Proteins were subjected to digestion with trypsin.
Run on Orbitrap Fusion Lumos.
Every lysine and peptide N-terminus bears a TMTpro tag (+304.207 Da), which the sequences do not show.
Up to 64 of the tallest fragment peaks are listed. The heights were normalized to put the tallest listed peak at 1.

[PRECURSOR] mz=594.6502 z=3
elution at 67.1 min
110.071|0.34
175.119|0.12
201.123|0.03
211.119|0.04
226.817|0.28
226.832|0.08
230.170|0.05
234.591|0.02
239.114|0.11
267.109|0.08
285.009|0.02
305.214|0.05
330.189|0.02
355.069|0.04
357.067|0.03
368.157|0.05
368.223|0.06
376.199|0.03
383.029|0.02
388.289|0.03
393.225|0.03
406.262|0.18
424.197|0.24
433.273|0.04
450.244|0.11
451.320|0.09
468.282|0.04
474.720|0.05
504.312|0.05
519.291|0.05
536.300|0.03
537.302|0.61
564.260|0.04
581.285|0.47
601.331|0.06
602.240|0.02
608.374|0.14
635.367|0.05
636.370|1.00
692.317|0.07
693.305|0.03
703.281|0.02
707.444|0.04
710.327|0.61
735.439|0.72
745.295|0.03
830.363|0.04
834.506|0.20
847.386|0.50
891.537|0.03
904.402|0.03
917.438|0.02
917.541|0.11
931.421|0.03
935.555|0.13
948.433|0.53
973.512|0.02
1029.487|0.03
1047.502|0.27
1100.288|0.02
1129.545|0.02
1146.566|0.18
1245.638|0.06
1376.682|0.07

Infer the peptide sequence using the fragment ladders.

With a charge of 3+, the precursor at m/z 594.6502 amounts to 1780.929 Da as a neutral molecule.

y ions, from the C-terminus, starting at water plus a proton (19.018):
y1 175.119: +156.101 = R
y3 393.225: +218.106 = tentatively A + F, order unknown
y4 450.244: +57.019 = G
y5 581.285: +131.041 = M
y6 710.327: +129.042 = E
y7 847.386: +137.059 = H
y8 948.433: +101.047 = T
y9 1047.502: +99.069 = V
y10 1146.566: +99.064 = V
y11 1245.638: +99.072 = V
y12 1376.682: +131.044 = M
Going from the last y ion to the whole peptide (MH+): 405.25 = T with the terminal +304.21

From a start of one proton (1.007), the b ions read from the N-terminal end:
b1 406.262: +405.255 = T with the terminal +304.21
b2 537.302: +131.040 = M
b3 636.370: +99.068 = V
b4 735.439: +99.069 = V
b5 834.506: +99.067 = V
b6 935.555: +101.049 = T

What the steps support is TMVVVTHEMG<gap 218.106>R; they leave the rest open.

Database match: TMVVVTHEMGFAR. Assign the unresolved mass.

218.106: FA, 218.106 by calculation
The peptide's calculated mass is 1780.929 Da.

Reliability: 99%
Marked peaks: {"636.37": "b3", "735.44": "b4", "537.30": "b2", "710.33": "y6", "948.43": "y8", "847.39": "y7", "581.29": "y5", "110.07": "immonium H", "1047.50": "y9", "424.20": "y7²⁺", "834.51": "b5", "1146.57": "y10", "406.26": "b1", "608.37": "a3", "935.56": "b6", "175.12": "y1", "917.54": "b6-H2O", "239.11": "int. TH", "450.24": "y4", "267.11": "int. HE", "1376.68": "y12", "692.32": "y6-H2O", "601.33": "b8²⁺", "1245.64": "y11", "519.29": "b2-H2O", "368.16": "int. THE", "474.72": "y8²⁺", "305.21": "cleaved tag", "830.36": "y7-NH3", "211.12": "int. TH-CO", "707.44": "a4", "564.26": "y5-NH3", "393.23": "y3", "693.31": "y6-NH3", "201.12": "int. VT", "376.20": "y3-NH3", "1029.49": "y9-H2O", "1129.55": "y10-NH3"}